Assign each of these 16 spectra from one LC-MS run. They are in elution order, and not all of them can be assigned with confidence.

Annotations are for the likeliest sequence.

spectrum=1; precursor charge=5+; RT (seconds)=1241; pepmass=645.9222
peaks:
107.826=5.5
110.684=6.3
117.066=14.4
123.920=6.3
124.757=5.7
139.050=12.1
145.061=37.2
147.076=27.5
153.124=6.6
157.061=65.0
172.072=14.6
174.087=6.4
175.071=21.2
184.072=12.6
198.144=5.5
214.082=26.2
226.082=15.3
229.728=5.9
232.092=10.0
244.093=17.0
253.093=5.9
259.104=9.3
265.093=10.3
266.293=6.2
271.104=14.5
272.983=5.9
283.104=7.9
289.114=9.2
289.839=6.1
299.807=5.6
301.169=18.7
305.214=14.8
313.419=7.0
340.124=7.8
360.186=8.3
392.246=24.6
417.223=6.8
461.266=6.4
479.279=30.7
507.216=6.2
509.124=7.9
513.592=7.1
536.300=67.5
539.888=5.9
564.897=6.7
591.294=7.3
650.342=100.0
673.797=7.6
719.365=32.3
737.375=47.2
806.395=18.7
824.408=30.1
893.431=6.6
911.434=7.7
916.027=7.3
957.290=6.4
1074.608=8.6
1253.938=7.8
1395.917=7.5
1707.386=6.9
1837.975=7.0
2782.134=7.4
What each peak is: 392.246 b1 +[TMTpro]-S; 479.279 b2 +S; 536.300 b3 +G; 650.342 b4 +N; 737.375 b5 +S; 824.408 b6 +S; 911.434 b7 +S; 461.266 b2-H2O; 719.365 b5-H2O; 806.395 b6-H2O; 893.431 b7-H2O; 214.082 internal-SSG-H2O; 232.092 internal-SSG; 259.104 internal-SGN; 271.104 internal-NSS-H2O; 289.114 internal-NSS; 305.214 cleaved tag
Plausible peptides:
  [TMTpro]-SSGNSSSSGSGSGSTSAGSSSPGARRETK[TMTpro] | 90%
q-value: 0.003
Source protein: Aspartyl/asparaginyl beta-hydroxylase (ASPH, Q12797)
Organism: Homo sapiens

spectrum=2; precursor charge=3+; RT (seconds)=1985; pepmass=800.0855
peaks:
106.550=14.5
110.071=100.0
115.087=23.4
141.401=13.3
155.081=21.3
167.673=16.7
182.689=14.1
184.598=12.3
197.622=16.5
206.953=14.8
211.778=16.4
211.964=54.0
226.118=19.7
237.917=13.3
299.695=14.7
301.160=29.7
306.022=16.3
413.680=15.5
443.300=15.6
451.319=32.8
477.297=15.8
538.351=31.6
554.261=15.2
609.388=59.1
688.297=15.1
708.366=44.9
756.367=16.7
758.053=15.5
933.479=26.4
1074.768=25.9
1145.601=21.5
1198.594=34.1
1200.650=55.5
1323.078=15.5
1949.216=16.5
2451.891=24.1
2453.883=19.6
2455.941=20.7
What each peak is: 451.319 y1 +K[TMTpro]; 538.351 y2 +S; 609.388 y3 +A; 1200.650 y10; 477.297 b2 +[TMTpro]-AT; 708.366 b4 +C[Carbamidomethyl]A; 933.479 b6 +PQ; 1198.594 b9 +HGA; 155.081 internal-PG; 226.118 internal-PQ; 110.071 imm(H)
Plausible peptides:
  [TMTpro]-ATC[Carbamidomethyl]APQHGAPGPGPADASK[TMTpro] | 90%
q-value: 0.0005
Source protein: Filamin-A (FLNA, P21333)
Organism: Homo sapiens

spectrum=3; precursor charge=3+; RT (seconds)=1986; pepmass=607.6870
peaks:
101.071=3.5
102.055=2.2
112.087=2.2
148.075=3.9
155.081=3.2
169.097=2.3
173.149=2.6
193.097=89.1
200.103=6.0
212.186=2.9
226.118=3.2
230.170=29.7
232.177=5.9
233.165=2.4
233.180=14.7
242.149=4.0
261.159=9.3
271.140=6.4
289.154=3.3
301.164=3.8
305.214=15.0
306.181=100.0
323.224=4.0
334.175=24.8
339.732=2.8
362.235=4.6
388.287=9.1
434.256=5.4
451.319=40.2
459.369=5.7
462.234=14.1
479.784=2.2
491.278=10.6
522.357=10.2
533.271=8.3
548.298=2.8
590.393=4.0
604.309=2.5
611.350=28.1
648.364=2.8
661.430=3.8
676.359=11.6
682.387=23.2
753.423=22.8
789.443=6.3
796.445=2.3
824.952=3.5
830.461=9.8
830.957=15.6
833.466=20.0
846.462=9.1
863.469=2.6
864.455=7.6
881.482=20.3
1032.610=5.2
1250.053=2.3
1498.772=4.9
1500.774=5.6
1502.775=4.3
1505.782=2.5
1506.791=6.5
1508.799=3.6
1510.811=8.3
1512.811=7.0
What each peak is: 451.319 y1 +K[TMTpro]; 522.357 y2 +A; 339.732 y3^2 +R; 1032.610 y7; 362.235 b1 +[TMTpro]-G; 491.278 b2 +E; 548.298 b3 +G; 676.359 b4 +Q; 789.443 b5 +L; 846.462 b6 +G; 661.430 y3-NH3; 479.784 y6-NH3^2; 648.364 a4; 101.071 imm(Q); 102.055 imm(E); 112.087 imm(R-NH3); 305.214 cleaved tag
Plausible peptides:
  [TMTpro]-GEGQLGPAERAK[TMTpro] | 99%
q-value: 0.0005
Source protein: Elongation factor 2 (EEF2, P13639)
Organism: Homo sapiens

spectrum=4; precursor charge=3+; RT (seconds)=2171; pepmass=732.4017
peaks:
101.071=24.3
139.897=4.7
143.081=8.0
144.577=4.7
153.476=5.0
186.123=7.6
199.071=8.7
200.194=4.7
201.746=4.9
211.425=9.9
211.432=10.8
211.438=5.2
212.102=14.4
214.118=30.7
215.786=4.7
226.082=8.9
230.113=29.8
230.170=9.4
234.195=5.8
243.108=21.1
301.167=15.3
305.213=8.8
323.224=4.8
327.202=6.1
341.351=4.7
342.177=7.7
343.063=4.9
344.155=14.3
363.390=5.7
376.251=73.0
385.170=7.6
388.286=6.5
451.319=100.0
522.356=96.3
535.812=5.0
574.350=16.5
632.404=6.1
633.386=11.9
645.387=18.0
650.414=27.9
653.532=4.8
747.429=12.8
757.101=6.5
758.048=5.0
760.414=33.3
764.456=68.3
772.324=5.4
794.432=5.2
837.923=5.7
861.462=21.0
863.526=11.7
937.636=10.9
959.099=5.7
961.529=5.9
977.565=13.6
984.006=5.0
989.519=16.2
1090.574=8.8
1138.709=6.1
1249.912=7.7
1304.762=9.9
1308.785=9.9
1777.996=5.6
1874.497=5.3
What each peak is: 451.319 y1 +K[TMTpro]; 522.356 y2 +A; 650.414 y3 +Q; 764.456 y4 +N; 863.526 y5 +V; 977.565 y6 +N; 376.251 b1 +[TMTpro]-A; 574.350 b3 +PT; 645.387 b4 +A; 760.414 b5 +D; 861.462 b6 +T; 989.519 b7 +Q; 1090.574 b8 +T; 632.404 y3-H2O; 633.386 y3-NH3; 747.429 y4-NH3; 961.529 a7; 186.123 internal-NV-CO; 212.102 internal-TQ-H2O; 214.118 internal-NV; 230.113 internal-TQ; 243.108 internal-QN; 342.177 internal-QNV; 344.155 internal-TQN; 385.170 internal-PTAD; 101.071 imm(Q); 305.213 cleaved tag
Plausible peptides:
  [TMTpro]-APTADTQTQNVNQAK[TMTpro] | 99%
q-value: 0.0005
Source protein: Melanoma-associated antigen D1 (MAGED1, Q9Y5V3)
Organism: Homo sapiens

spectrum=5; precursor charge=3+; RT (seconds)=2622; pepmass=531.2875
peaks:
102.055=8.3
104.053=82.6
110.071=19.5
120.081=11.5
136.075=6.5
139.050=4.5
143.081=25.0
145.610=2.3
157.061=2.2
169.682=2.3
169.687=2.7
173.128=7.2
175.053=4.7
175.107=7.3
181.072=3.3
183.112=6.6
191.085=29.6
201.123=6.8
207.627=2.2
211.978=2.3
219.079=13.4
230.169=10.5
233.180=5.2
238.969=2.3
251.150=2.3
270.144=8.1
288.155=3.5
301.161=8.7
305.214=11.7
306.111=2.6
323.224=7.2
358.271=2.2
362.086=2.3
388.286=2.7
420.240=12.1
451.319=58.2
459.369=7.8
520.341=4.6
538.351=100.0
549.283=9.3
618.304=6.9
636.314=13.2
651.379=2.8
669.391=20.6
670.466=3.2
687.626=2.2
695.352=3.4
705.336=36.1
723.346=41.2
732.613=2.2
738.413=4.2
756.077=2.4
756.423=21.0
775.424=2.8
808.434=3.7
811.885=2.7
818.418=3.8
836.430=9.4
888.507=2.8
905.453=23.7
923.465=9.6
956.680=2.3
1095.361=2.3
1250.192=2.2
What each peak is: 451.319 y1 +K[TMTpro]; 538.351 y2 +S; 669.391 y3 +M; 756.423 y4 +S; 420.240 b1 +[TMTpro]-D; 549.283 b2 +E; 636.314 b3 +S; 723.346 b4 +S; 836.430 b5 +L; 923.465 b6 +S; 520.341 y2-H2O; 651.379 y3-H2O; 738.413 y4-H2O; 618.304 b3-H2O; 705.336 b4-H2O; 818.418 b5-H2O; 905.453 b6-H2O; 695.352 a4; 808.434 a5; 173.128 internal-SL-CO; 183.112 internal-SL-H2O; 191.085 internal-SM-CO; 201.123 internal-SL; 219.079 internal-SM; 270.144 internal-SSL-H2O; 288.155 internal-SSL; 306.111 internal-SMS; 102.055 imm(E); 104.053 imm(M); 305.214 cleaved tag
Plausible peptides:
  [TMTpro]-DESSLSMSK[TMTpro] | 99%
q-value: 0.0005
Source protein: Oxysterol-binding protein-related protein 8 (OSBPL8, Q9BZF1)
Organism: Homo sapiens

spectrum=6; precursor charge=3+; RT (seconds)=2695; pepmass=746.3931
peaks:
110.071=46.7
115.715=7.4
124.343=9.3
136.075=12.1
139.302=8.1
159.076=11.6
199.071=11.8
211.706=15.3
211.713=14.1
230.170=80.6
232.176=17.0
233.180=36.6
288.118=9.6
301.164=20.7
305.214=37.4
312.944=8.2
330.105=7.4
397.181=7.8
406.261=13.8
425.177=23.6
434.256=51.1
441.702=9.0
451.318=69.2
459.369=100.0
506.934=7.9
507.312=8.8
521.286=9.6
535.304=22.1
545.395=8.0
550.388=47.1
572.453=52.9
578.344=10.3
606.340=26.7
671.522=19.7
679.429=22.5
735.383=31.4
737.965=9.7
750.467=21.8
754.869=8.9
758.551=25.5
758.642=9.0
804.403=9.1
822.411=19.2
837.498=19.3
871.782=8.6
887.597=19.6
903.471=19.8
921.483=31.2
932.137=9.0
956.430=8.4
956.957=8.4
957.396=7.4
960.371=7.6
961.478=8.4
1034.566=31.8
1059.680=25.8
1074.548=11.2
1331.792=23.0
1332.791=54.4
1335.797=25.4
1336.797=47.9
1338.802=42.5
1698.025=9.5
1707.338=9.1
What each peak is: 451.318 y1 +K[TMTpro]; 550.388 y2 +V; 679.429 y3 +E; 750.467 y4 +A; 837.498 y5 +S; 288.118 b3 +[Acetyl]-SSA; 425.177 b4 +H; 199.071 b2-H2O; 397.181 a4; 110.071 imm(H); 136.075 imm(Y); 305.214 cleaved tag
Plausible peptides:
  [Acetyl]-SSAHFNRGPAYGLSAEVK[TMTpro] | 90%
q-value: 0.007
Source protein: Calponin-1 (CNN1, P51911)
Organism: Homo sapiens

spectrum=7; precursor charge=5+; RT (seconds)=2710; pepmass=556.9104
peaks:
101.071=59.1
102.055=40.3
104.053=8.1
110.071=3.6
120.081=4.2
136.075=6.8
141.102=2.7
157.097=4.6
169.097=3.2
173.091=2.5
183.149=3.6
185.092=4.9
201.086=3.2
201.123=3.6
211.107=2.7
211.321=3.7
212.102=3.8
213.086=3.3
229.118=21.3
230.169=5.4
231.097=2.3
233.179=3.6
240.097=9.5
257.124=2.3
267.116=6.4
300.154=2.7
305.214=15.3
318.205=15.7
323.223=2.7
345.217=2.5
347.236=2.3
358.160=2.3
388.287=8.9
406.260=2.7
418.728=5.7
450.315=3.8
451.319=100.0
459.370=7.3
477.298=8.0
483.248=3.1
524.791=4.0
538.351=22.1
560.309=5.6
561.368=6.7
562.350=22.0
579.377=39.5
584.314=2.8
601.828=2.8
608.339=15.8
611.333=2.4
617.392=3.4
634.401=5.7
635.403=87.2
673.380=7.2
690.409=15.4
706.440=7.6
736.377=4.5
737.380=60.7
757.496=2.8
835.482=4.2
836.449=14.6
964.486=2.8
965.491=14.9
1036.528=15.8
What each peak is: 451.319 y1 +K[TMTpro]; 579.377 y2 +Q; 736.377 y16^3; 345.217 b3^2 +[TMTpro]-IRD; 524.791 b6^2 +EMV; 560.309 b7^2 +A; 561.368 y2-H2O; 562.350 y2-NH3; 690.409 y3-NH3; 601.828 b8-H2O^2; 101.071 imm(Q); 102.055 imm(E); 104.053 imm(M); 305.214 cleaved tag
Plausible peptides:
  [TMTpro]-IRDEMVATEQERTPLQQK[TMTpro] | 90%
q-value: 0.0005
Source protein: Sarcoplasmic/endoplasmic reticulum calcium ATPase 2 (ATP2A2, P16615)
Organism: Homo sapiens

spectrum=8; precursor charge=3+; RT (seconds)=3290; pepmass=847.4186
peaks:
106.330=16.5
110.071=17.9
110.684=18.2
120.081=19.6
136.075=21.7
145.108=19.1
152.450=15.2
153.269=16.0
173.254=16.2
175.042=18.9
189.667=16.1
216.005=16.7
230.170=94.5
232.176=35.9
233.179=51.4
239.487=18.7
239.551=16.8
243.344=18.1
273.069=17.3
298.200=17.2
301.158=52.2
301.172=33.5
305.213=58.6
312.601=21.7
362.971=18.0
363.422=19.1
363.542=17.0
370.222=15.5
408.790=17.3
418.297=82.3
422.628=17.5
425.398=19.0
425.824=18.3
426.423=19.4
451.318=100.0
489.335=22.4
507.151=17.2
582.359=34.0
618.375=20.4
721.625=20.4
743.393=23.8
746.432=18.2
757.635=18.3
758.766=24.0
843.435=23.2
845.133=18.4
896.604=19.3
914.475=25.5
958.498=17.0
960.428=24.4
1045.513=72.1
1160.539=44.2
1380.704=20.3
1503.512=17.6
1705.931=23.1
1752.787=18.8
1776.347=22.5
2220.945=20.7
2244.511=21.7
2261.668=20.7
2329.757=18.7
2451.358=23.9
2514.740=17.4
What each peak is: 451.318 y1 +K[TMTpro]; 582.359 y2 +M; 843.435 y4 +TC[Carbamidomethyl]; 914.475 y5 +A; 1045.513 y6 +M; 1160.539 y7 +D; 418.297 b1 +[TMTpro]-L; 489.335 b2 +A; 618.375 b3 +E; 746.432 b4 +Q; 1380.704 b9; 136.075 imm(Y); 305.213 cleaved tag
Plausible peptides:
  [TMTpro]-LAEQAERYDDMATC[Carbamidomethyl]MK[TMTpro] | 99%
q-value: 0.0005
Source protein: 14-3-3 protein theta (YWHAQ, P27348)
Organism: Homo sapiens

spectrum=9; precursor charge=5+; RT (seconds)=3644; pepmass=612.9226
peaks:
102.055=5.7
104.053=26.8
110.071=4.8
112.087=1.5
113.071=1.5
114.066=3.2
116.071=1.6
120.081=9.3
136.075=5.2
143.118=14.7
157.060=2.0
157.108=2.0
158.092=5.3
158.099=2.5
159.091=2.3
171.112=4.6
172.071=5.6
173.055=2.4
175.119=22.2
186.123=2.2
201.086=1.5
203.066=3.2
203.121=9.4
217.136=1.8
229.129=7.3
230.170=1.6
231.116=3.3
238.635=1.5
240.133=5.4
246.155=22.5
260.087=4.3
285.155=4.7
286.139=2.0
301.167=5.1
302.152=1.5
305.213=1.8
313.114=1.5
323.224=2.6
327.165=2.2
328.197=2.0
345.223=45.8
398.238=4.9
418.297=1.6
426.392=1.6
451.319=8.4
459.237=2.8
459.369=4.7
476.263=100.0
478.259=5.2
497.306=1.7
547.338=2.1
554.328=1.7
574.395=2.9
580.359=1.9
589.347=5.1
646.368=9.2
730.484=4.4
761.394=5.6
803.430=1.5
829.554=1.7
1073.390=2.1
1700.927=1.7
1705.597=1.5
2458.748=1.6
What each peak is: 175.119 y1 +R; 246.155 y2 +A; 345.223 y3 +V; 476.263 y4 +M; 238.635 y4^2; 589.347 y5 +I; 646.368 y6 +G; 761.394 y7 +D; 418.297 b1 +[TMTpro]-I; 547.338 b2 +E; 157.108 y1-H2O; 158.092 y1-NH3; 229.129 y2-NH3; 328.197 y3-NH3; 459.237 y4-NH3; 143.118 internal-GI-CO; 171.112 internal-GI; 173.055 internal-DG; 201.086 internal-EA; 203.066 internal-SD; 203.121 internal-MV-CO; 231.116 internal-MV; 260.087 internal-SDG; 286.139 internal-EGV; 302.152 internal-GIM; 102.055 imm(E); 104.053 imm(M); 110.071 imm(H); 112.087 imm(R-NH3); 120.081 imm(F); 305.213 cleaved tag
Plausible peptides:
  [TMTpro]-IENHEGVRRFDEILEASDGIMVAR | 90%
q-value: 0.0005
Source protein: Pyruvate kinase PKM (PKM, P14618)
Organism: Homo sapiens

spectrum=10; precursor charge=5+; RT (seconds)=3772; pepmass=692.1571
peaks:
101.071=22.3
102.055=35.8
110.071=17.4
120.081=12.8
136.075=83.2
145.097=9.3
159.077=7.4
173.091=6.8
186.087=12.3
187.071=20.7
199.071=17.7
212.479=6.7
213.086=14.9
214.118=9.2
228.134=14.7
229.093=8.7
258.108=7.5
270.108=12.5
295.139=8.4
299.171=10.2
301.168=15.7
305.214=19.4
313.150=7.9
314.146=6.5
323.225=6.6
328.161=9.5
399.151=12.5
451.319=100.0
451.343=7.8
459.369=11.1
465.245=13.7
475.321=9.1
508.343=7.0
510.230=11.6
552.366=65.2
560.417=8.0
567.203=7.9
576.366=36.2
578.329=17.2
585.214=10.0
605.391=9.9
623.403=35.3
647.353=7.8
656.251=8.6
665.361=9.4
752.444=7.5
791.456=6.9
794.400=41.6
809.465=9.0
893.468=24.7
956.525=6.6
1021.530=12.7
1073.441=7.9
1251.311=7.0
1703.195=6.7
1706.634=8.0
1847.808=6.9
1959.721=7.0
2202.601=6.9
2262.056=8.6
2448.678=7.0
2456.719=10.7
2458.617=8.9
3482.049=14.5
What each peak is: 451.319 y1 +K[TMTpro]; 552.366 y2 +T; 623.403 y3 +A; 752.444 y4 +E; 809.465 y5 +G; 465.245 b1 +[TMTpro]-C[Carbamidomethyl]; 578.329 b2 +I; 665.361 b3 +S; 794.400 b4 +E; 893.468 b5 +V; 1021.530 b6 +Q; 605.391 y3-H2O; 791.456 y5-H2O; 647.353 b3-H2O; 145.097 internal-AT-CO; 159.077 internal-GE-CO; 173.091 internal-AT; 186.087 internal-AN; 187.071 internal-GE; 213.086 internal-PD; 214.118 internal-NV; 228.134 internal-VQ; 229.093 internal-NN; 258.108 internal-GEA; 270.108 internal-PDG; 299.171 internal-VQA; 314.146 internal-QAN; 328.161 internal-NNV; 399.151 internal-PDGE; 585.214 internal-PDGEGE; 101.071 imm(Q); 102.055 imm(E); 136.075 imm(Y); 305.214 cleaved tag
Plausible peptides:
  [TMTpro]-C[Carbamidomethyl]ISEVQANNVVLGQYVGNPDGEGEATK[TMTpro] | 90%
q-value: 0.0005
Source protein: Glucose-6-phosphate 1-dehydrogenase (G6PD, P11413)
Organism: Homo sapiens

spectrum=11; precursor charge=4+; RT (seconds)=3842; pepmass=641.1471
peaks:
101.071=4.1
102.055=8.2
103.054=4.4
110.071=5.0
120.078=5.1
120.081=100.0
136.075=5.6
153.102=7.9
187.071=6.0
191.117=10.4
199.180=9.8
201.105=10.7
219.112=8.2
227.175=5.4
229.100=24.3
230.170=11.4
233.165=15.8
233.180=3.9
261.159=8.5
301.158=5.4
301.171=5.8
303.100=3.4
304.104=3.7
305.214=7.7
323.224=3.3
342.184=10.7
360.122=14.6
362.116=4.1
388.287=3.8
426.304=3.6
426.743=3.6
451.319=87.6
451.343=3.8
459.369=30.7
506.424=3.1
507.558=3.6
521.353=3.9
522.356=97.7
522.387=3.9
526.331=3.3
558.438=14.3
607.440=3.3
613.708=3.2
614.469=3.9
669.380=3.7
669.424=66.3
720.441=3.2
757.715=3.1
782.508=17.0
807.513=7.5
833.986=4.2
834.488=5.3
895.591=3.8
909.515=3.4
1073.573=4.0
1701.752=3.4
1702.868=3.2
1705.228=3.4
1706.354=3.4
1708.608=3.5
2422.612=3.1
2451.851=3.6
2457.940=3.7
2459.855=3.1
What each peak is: 451.319 y1 +K[TMTpro]; 522.356 y2 +A; 669.424 y3 +F; 782.508 y4 +I; 895.591 y5 +I; 323.224 b3^2 +[TMTpro]-ARL; 833.986 b13^2; 191.117 internal-FA-CO; 199.180 internal-II-CO; 201.105 internal-PM-CO; 219.112 internal-FA; 227.175 internal-II; 229.100 internal-PM; 233.165 internal-IF-CO; 261.159 internal-IF; 342.184 internal-PMI; 102.055 imm(E); 120.081 imm(F); 305.214 cleaved tag; 834.488 b13^2+i
Plausible peptides:
  [TMTpro]-ARLREAGLAPVPMIIFAK[TMTpro] | 90%
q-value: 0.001
Source protein: Uroporphyrinogen decarboxylase (UROD, P06132)
Organism: Homo sapiens

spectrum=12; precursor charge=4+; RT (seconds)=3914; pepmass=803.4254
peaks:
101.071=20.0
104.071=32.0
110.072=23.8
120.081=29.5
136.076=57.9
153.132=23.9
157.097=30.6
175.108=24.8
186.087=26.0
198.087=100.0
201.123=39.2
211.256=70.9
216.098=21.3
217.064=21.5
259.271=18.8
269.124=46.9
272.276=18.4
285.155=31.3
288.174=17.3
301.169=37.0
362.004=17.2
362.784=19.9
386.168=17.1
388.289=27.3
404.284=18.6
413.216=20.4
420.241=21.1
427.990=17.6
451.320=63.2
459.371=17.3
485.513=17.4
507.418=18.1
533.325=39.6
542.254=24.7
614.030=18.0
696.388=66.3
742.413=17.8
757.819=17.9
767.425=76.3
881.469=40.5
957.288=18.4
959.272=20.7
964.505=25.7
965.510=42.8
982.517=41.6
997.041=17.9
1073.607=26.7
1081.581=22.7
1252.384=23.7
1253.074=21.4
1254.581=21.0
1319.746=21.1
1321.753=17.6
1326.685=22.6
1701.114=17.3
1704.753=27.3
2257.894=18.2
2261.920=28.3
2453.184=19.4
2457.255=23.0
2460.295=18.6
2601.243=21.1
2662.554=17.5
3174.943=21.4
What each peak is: 451.320 y1 +K[TMTpro]; 1319.746 y9; 420.241 b1 +[TMTpro]-D; 533.325 b2 +L; 696.388 b3 +Y; 767.425 b4 +A; 881.469 b5 +N; 982.517 b6 +T; 1081.581 b7 +V; 964.505 b6-H2O; 198.087 internal-GGT-H2O; 216.098 internal-GGT; 101.071 imm(Q); 136.076 imm(Y)
Plausible peptides:
  [TMTpro]-DLYANTVLSGGTTMYPGIADRMQK[TMTpro] | 90%
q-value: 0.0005

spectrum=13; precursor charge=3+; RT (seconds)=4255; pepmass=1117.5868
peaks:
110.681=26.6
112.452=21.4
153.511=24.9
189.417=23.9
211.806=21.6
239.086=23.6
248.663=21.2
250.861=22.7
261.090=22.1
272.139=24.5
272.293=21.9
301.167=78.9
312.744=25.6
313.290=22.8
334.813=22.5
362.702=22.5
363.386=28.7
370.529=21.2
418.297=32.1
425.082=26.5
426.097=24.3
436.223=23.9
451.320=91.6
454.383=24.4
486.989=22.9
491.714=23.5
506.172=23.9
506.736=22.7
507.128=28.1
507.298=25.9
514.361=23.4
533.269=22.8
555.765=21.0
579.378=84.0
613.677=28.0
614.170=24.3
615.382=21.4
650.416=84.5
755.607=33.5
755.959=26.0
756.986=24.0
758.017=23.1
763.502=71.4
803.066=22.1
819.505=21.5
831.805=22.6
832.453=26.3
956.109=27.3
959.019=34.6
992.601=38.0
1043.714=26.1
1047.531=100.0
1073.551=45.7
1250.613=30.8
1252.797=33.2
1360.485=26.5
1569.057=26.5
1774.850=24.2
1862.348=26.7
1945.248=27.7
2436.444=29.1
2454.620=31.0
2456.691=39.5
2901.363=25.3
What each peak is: 451.320 y1 +K[TMTpro]; 579.378 y2 +Q; 650.416 y3 +A; 763.502 y4 +L; 992.601 y6 +TQ; 418.297 b1 +[TMTpro]-L; 1047.531 b6
Plausible peptides:
  [TMTpro]-LEQEENPGNDNVTIMELQTQLAQK[TMTpro] | 90%
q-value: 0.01
Source protein: Golgin subfamily A member 4 (GOLGA4, Q13439)
Organism: Homo sapiens

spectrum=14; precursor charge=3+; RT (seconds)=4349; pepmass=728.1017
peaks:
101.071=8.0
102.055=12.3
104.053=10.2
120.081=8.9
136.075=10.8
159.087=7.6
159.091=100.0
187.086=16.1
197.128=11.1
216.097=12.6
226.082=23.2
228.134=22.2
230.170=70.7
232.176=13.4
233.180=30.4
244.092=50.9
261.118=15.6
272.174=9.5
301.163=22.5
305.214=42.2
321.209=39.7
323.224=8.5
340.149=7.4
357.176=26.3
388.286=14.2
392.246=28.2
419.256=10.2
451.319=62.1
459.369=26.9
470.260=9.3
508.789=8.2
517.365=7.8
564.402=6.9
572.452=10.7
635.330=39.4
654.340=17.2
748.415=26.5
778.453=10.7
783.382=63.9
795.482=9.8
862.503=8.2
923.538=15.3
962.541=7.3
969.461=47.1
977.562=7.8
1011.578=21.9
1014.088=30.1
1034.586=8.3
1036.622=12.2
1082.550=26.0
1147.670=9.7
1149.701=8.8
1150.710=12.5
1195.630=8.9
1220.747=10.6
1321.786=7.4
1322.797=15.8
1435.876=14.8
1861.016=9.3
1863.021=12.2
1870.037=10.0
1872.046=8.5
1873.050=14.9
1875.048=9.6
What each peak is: 451.319 y1 +K[TMTpro]; 795.482 y4 +GMR; 923.538 y5 +Q; 1036.622 y6 +I; 1149.701 y7 +I; 1220.747 y8 +A; 1321.786 y9 +T; 392.246 b1 +[TMTpro]-S; 635.330 b3 +NE; 748.415 b4 +I; 962.541 b6 +LT; 778.453 y4-NH3; 101.071 imm(Q); 102.055 imm(E); 104.053 imm(M); 305.214 cleaved tag; 1150.710 y7+i
Plausible peptides:
  [TMTpro]-SNEILTAIIQGMRK[TMTpro] | 99%
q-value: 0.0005
Source protein: Importin subunit beta-1 (KPNB1, Q14974)
Organism: Homo sapiens

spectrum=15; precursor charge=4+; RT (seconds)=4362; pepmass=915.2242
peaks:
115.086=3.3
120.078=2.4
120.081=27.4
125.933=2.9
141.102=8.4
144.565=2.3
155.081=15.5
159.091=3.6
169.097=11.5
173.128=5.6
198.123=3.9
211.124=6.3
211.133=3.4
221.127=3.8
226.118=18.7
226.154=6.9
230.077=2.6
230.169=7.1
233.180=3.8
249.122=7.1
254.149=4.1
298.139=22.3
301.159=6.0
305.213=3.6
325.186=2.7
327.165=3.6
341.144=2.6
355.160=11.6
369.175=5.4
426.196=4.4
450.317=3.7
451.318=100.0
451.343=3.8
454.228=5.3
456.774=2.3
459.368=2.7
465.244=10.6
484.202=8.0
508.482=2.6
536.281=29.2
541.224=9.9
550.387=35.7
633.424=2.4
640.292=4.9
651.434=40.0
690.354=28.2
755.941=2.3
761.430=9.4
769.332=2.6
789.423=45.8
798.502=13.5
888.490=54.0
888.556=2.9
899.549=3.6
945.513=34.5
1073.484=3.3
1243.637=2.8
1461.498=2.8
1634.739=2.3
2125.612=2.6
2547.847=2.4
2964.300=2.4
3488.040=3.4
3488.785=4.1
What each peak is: 451.318 y1 +K[TMTpro]; 550.387 y2 +V; 651.434 y3 +T; 798.502 y4 +F; 899.549 y5 +T; 1243.637 y8 +DND; 465.244 b1 +[TMTpro]-C[Carbamidomethyl]; 536.281 b2 +A; 690.354 b4 +PG; 789.423 b5 +V; 888.490 b6 +V; 945.513 b7 +G; 633.424 y3-H2O; 761.430 a5; 141.102 internal-AP-CO; 155.081 internal-PG; 169.097 internal-AP; 221.127 internal-TF-CO; 226.118 internal-APG; 230.077 internal-ND; 249.122 internal-TF; 254.149 internal-PGV; 298.139 internal-PAE; 325.186 internal-APGV; 355.160 internal-GPAE; 369.175 internal-PAEA; 484.202 internal-PAEAD; 120.081 imm(F); 305.213 cleaved tag
Plausible peptides:
  [TMTpro]-C[Carbamidomethyl]APGVVGPAEADIDFDIIRNDNDTFTVK[TMTpro] | 90%
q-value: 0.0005
Source protein: Filamin-A (FLNA, P21333)
Organism: Homo sapiens

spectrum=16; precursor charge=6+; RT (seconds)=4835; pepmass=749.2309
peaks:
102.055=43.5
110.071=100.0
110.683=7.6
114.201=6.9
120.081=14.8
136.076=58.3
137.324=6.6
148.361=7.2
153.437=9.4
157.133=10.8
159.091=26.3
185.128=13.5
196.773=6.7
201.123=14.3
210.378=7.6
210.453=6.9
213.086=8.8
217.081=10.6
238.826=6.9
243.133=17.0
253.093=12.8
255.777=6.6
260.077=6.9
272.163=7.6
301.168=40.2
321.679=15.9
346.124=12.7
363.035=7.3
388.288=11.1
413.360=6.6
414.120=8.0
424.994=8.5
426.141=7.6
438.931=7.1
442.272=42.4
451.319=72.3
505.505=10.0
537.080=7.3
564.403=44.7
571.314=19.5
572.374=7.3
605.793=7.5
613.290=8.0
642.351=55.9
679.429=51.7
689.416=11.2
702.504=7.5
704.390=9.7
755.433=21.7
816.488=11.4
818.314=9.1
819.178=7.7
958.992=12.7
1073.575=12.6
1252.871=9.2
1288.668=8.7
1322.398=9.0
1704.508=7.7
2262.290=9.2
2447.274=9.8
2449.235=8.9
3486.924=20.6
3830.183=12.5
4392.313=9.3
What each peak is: 451.319 y1 +K[TMTpro]; 564.403 y2 +I; 679.429 y3 +D; 816.488 y4 +H; 442.272 b1 +[TMTpro]-H; 571.314 b2 +E; 642.351 b3 +A; 321.679 b3^2; 755.433 b4 +I; 157.133 internal-AI-CO; 185.128 internal-AI; 217.081 internal-TD; 243.133 internal-IE; 253.093 internal-HD; 346.124 internal-ETD; 102.055 imm(E); 110.071 imm(H); 136.076 imm(Y)
Plausible peptides:
  [TMTpro]-HEAIETDIAAYEERVQAVVAVARELEAENYHDIK[TMTpro] | 60%

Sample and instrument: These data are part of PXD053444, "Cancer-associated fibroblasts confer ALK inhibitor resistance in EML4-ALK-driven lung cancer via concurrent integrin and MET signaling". The sample is from Homo sapiens. The sample: run type: fraction series; extract: whole proteome (no phospho-enrichment); tmt channels: vehicle (DMSO) or ALK inhibitor (AL1), monoculture or coculture with fibroblasts, 4 replicates each; fraction: 11. Proteins were proteolysed with trypsin. The instrument was Q Exactive, and the fragmentation method was HCD.